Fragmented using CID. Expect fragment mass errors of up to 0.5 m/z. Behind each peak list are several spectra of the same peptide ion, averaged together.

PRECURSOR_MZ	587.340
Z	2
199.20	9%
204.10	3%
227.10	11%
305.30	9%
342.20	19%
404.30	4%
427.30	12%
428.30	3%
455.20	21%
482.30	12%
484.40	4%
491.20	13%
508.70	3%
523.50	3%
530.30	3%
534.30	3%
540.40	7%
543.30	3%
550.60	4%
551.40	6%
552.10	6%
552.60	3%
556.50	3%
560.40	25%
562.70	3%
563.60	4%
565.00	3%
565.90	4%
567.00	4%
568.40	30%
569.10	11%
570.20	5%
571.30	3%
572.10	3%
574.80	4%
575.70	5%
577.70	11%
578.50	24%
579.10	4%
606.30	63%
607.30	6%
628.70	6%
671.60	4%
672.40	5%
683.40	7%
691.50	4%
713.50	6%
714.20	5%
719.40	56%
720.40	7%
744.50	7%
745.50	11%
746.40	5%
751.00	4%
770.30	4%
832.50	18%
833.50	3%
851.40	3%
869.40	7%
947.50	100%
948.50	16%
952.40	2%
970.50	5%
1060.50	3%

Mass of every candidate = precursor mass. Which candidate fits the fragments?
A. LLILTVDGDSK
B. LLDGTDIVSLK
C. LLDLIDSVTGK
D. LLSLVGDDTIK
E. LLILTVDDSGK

Selected: C, LLDLIDSVTGK. The b and y ions that match come to 4 for A, 6 for B, 18 for C, 5 for D and 6 for E.

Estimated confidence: high, 99%
Annotated peaks:
a2 199.20
y2 204.10
b2 227.10
y3 305.30
b3 342.20
y4 404.30
a4 427.30
b4 455.20
y5 491.20
a5 540.40
b5 568.40
precursor-H2O 2+ 578.50
y6 606.30
y6 isotope 607.30
b6 683.40
y7 719.40
y7 isotope 720.40
y8 832.50
y8 isotope 833.50
b8-H2O 851.40
b8 869.40
y9 947.50
y9 isotope 948.50
b9 970.50
y10 1060.50